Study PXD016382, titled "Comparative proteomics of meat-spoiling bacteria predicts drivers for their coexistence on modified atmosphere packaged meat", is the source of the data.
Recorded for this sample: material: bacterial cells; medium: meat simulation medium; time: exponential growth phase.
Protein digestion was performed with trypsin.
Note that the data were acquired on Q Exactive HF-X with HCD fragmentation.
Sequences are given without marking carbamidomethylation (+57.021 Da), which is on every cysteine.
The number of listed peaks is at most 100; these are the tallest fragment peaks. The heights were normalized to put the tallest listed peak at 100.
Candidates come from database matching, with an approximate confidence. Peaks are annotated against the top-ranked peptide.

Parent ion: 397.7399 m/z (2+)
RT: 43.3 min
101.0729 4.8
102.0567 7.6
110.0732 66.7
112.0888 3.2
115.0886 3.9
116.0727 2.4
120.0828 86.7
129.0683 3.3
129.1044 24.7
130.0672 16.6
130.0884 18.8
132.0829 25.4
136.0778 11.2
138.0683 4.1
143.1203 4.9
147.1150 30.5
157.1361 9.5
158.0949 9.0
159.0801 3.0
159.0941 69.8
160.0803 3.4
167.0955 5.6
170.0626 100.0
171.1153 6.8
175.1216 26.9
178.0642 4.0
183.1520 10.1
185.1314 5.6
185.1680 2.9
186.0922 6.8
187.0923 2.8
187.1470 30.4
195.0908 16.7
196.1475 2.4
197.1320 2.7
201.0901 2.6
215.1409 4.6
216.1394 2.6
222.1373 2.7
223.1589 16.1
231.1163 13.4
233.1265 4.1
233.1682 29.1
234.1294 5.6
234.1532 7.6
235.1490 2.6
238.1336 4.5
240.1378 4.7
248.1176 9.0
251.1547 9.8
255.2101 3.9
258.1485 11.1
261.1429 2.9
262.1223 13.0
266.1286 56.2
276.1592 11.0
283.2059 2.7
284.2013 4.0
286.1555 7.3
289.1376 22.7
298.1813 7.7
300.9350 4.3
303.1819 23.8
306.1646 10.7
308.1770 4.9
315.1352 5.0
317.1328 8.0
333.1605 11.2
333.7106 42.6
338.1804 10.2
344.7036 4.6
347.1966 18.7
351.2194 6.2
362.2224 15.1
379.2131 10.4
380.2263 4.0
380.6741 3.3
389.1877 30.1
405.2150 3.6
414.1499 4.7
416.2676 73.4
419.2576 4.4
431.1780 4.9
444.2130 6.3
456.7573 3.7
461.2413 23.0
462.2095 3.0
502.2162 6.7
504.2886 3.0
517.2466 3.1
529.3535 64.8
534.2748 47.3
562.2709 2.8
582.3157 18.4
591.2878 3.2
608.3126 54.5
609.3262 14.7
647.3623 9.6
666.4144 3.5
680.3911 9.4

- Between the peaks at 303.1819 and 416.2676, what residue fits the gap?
  The match is leucine or isoleucine (L/I): gap 113.0857, residue mass 113.0841.

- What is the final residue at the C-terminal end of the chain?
  That is arginine (R).

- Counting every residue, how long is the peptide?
  Number of residues: 8.

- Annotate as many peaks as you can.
  a2: 101.0729
imm(H): 110.0732
imm(R-17): 112.0888
b2: 129.0683
y1-17: 158.0949
y1: 175.1216
a3: 238.1336
b3-18: 248.1176
b3: 266.1286
internal-ILG: 284.2013
y3-17: 286.1555
y3: 303.1819
internal-GHI: 308.1770
y6(2+): 333.7106
a4: 351.2194
y7(2+): 362.2224
b4: 379.2131
y4: 416.2676
y5: 529.3535
y6: 666.4144

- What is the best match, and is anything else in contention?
  #1 AGHILGAR, probability 0.99

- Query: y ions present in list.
  y1, y3, y4, y5, y6 and y7.

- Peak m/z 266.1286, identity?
  m/z: 266.1286 | Ion: b3 | Description: the first 3 residues (AGH), charge 1+

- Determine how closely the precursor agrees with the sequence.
  With a calculated m/z of 397.7352, the error comes to +11.8 ppm.

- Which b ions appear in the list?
  b2, b3 and b4.